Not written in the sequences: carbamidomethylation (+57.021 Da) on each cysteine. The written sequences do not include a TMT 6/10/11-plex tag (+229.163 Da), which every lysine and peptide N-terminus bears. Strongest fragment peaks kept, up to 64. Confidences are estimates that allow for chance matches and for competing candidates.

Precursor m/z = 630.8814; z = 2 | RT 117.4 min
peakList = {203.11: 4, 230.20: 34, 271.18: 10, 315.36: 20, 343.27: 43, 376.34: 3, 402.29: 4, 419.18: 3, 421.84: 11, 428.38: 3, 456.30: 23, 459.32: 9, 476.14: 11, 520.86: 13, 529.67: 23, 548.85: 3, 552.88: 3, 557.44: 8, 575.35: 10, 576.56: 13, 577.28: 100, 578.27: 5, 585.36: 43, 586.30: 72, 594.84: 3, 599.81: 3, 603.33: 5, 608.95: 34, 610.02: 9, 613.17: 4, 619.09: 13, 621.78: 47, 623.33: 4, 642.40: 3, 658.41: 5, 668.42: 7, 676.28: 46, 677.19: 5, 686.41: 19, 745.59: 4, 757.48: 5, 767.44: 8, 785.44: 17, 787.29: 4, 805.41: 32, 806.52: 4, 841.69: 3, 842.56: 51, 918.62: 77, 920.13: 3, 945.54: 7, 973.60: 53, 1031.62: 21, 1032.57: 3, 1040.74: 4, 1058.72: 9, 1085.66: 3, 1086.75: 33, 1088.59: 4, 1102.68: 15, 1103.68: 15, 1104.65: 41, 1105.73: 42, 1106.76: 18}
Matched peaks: 419.18 y3 +MIR, 476.14 y4 +G, 575.35 y5 +V, 676.28 y6 +T, 805.41 y7 +E, 918.62 y8 +L, 343.27 b1 +L, 456.30 b2 +L, 585.36 b3 +E, 686.41 b4 +T, 785.44 b5 +V, 842.56 b6 +G, 973.60 b7 +M, 1086.75 b8 +I, 271.18 y2-NH3, 402.29 y3-NH3, 459.32 y4-NH3, 668.42 b4-H2O, 767.44 b5-H2O, 315.36 a1, 428.38 a2, 557.44 a3, 757.48 a5, 945.54 a7, 621.78 precursor-H2O++, 677.19 y6 M+1, 806.52 y7 M+1
Peptide matches: {"LLETVGMIR": 0.99}
Modifications: only the fixed ones | Formula: C53[13C]4H102N13[15N]O15S | Precursor error: +0.6 ppm | Backbone bonds with an ion: 8 of 8 | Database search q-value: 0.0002 | Order not shown by the fragments: none

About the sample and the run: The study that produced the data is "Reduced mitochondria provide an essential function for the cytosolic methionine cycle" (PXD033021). Source species: Paratrimastix pyriformis. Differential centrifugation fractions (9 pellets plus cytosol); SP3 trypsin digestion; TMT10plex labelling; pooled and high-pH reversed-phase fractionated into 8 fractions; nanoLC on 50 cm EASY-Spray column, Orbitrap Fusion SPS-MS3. Conditions of this sample: material: cells; tmt channels: differential centrifugation subcellular fractions (LOPIT). Enzymatic digestion was performed using trypsin. Instrument: Orbitrap Fusion, CID. MS2 resolution: low (0.5 m/z tolerance).